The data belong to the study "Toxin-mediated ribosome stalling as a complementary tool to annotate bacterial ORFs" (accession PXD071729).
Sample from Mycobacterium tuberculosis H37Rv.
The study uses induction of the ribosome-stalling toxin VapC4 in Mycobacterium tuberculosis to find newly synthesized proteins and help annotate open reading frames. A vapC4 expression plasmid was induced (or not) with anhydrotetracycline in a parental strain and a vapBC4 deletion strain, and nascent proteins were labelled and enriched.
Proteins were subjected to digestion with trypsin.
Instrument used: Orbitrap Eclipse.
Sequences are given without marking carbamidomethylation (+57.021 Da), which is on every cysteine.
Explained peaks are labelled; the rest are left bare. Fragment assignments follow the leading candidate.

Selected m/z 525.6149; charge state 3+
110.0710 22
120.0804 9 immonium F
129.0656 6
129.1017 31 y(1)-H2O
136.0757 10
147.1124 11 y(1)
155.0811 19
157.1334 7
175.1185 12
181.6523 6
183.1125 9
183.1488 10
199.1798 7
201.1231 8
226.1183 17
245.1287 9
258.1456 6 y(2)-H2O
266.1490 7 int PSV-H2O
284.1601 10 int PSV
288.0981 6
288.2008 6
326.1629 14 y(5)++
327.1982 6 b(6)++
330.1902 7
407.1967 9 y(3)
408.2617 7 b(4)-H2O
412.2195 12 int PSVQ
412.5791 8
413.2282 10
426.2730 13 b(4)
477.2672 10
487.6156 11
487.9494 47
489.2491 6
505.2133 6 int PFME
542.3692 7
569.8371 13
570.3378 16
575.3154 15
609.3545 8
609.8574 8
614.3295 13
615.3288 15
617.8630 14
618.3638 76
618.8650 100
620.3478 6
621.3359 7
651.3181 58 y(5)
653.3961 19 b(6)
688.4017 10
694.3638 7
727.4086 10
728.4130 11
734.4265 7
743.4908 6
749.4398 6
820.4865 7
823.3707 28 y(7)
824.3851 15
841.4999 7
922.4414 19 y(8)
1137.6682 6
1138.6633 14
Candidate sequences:
1) KLPSVQVGDPFMEK, 0.90
PTMs: none
Calculated monoisotopic mass: 1573.8174 Da
Error: +3.5 ppm
Cleavages seen: 6 of 13
Source protein: Phosphoribosylformylglycinamidine synthase subunit PurL (purL, P9WHL7)
Residues: 259-272
Species: Mycobacterium tuberculosis
Precursor neutral mass: 1573.823 Da
Apparently also in the isolation window: IPGAPPSLLLHTTGAK (3+), giving y(5) 477.2672, y(6) 614.3295, y(7) 727.4086, y(11) 1137.6682